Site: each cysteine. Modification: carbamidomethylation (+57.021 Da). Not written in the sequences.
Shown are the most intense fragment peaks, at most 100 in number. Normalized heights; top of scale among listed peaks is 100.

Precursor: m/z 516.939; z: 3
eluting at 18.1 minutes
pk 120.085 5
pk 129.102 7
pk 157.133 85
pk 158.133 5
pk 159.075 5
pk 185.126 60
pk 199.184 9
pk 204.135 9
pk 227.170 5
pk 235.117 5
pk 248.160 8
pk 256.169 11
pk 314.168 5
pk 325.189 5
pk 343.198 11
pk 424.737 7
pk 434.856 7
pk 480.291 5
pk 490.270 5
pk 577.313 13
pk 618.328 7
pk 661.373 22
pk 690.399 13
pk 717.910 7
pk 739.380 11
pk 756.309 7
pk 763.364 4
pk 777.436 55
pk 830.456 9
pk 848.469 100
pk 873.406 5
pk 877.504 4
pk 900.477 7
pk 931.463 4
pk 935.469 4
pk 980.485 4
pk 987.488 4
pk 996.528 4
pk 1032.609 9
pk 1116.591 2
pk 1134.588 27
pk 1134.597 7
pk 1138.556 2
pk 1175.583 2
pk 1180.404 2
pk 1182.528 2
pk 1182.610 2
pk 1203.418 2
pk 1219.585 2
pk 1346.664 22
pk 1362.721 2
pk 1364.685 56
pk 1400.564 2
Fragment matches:
- y2 +GK, 204.135
- y4 +LY, 480.291
- y8, 900.477
- y10 +PH, 1134.597
- y11++ +T, 618.328
- y12 +E, 1364.685
- y13++ +L, 739.380
- b2 +AL, 185.126
- b3 +E, 314.168
- b11, 1182.610
- y1-H2O, 129.102
- y10-H2O, 1116.591
- y12-H2O, 1346.664
- a2, 157.133
- int AS, 159.075
- int PH, 235.117
Peptide: ALETPHASVYLYGK
P(correct): 0.99
PTMs: none
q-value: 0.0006
Order taken from the database: P5-H6, A7-Y10, G13-K14

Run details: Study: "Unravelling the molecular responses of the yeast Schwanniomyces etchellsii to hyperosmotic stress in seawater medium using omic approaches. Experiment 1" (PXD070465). Experimental condition: organism: Schwanniomyces etchellsii; strain: CECT 11406; material: yeast cells. Protein cleavage by trypsin. Mass spectrometer used: TripleTOF 6600+.